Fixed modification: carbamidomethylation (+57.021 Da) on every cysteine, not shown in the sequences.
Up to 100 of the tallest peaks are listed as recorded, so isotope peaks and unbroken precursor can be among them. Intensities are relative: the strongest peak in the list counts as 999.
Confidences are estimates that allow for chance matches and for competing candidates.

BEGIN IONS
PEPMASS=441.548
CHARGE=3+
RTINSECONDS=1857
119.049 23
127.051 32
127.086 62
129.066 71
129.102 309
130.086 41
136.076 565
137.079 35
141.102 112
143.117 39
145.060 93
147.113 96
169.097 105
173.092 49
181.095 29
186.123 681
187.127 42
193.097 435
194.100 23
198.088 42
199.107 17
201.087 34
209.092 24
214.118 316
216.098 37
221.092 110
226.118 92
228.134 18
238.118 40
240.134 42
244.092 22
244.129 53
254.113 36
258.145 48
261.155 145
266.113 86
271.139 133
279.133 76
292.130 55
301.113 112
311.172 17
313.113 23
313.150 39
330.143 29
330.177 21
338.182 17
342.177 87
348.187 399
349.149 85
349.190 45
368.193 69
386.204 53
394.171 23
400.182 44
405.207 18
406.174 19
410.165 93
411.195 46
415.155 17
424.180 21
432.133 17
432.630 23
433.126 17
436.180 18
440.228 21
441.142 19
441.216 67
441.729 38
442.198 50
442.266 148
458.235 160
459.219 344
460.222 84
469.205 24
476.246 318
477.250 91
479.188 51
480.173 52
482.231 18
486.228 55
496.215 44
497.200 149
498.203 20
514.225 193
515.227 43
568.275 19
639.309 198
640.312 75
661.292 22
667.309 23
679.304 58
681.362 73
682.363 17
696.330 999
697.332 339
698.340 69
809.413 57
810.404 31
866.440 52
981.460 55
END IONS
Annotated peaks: 147.11 y1; 261.16 y2; 348.19 y3; 476.25 y4; 639.31 y5; 696.33 y6; 809.41 y7; 405.21 y7^2; 866.44 y8; 981.46 y9; 214.12 b2; 271.14 b3; 342.18 b4; 514.23 b6; 129.10 y1-H2O; 130.09 y1-NH3; 244.13 y2-NH3; 330.18 y3-H2O; 458.24 y4-H2O; 459.22 y4-NH3; 679.30 y6-NH3; 482.23 y9-H2O^2; 254.11 b3-NH3; 496.22 b6-H2O; 497.20 b6-NH3; 667.31 b8-NH3; 186.12 a2; 486.23 a6; 129.07 internal GA; 193.10 internal GY-CO; 198.09 internal QS-H2O; 216.10 internal QS; 221.09 internal GY; 228.13 internal VGA; 244.09 internal GAN[+0.9840]; 292.13 internal YQ; 301.11 internal GAN[+0.9840]G; 330.14 internal QSN; 349.15 internal GYQ; 436.18 internal GYQS; 136.08 imm Y; 137.08 imm Y M+1; 187.13 a2 M+1; 194.10 internal GY-CO M+1; 349.19 y3 M+1; 460.22 y4-NH3 M+1; 477.25 y4 M+1; 498.20 b6-NH3 M+1; 515.23 b6 M+1; 640.31 y5 M+1; 697.33 y6 M+1; 698.34 y6 M+2
Suggested sequence: NVGAN[+0.9840]GIGYQSNK
Estimated probability: 99%
Runners-up: none
Mods: deamidation on N5 | Chemical formula: C55H87N17O21 | Calculated mass: 1321.6262 Da | Matched intensity: 78% | Cleavages seen: 11 of 12 | Organism: Homo sapiens

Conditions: Biological source: Homo sapiens. Proteolytic enzyme: trypsin. Fragmentation was carried out by HCD.